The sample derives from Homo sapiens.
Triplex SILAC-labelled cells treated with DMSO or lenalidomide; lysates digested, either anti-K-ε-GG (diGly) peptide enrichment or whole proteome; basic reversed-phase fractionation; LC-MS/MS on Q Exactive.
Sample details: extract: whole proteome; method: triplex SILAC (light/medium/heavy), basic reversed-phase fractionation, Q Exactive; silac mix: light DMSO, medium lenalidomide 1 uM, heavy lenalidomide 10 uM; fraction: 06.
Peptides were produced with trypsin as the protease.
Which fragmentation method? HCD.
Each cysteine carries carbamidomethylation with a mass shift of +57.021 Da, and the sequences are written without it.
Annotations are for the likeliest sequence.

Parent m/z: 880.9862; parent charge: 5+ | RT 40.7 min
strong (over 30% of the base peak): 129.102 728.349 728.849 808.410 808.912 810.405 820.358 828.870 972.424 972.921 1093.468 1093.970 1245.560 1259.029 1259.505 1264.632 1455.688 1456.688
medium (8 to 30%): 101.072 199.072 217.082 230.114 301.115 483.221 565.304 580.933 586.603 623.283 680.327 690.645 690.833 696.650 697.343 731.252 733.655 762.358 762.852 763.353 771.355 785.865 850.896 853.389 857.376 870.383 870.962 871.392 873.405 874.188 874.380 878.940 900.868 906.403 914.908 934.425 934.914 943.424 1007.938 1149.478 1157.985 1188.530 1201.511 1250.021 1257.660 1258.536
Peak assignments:
1188.530  y9
1245.560  y10 +G
623.283  y10^2
1455.688  y12 +PL
728.349  y12^2
785.865  y13^2 +D
914.908  y15^2 +EE
972.424  y16^2 +D
1007.938  y17^2 +A
1093.468  y19^2 +GN
1157.985  y20^2 +E
1201.511  y21^2 +S
1258.536  y22^2 +N
697.343  b6
771.355  b15^2
828.870  b16^2 +D
586.603  b17^3 +T
943.424  b18^2 +Q
129.102  y1-18
906.403  y15-17^2
1149.478  y20-17^2
1250.021  y22-17^2
565.304  b5-17
680.327  b6-17
762.358  b15-18^2
762.852  b15-17^2
820.358  b16-17^2
870.383  b17-18^2
934.425  b18-18^2
934.914  b18-17^2
101.072  a1
230.114  a2
199.072  internal DT-18
217.082  internal DT
301.115  internal EGN
728.849  y12^2 M+1
763.353  b15-17^2 M+1
972.921  y16^2 M+1
1093.970  y19^2 M+1
1259.029  y22^2 M+1
1456.688  y12 M+1
Peptide call: QEKPVN[+0.9840]GEDKGDSGVDTQNSEGNADEEDPLGPNCYYDKTK [55%]; Q[+0.9840]EKPVNGEDKGDSGVDTQNSEGNADEEDPLGPNCYYDKTK [35%]
The peaks do not settle the modification site.
Protein: Protein LSM14 homolog A (LSM14A, Q8ND56)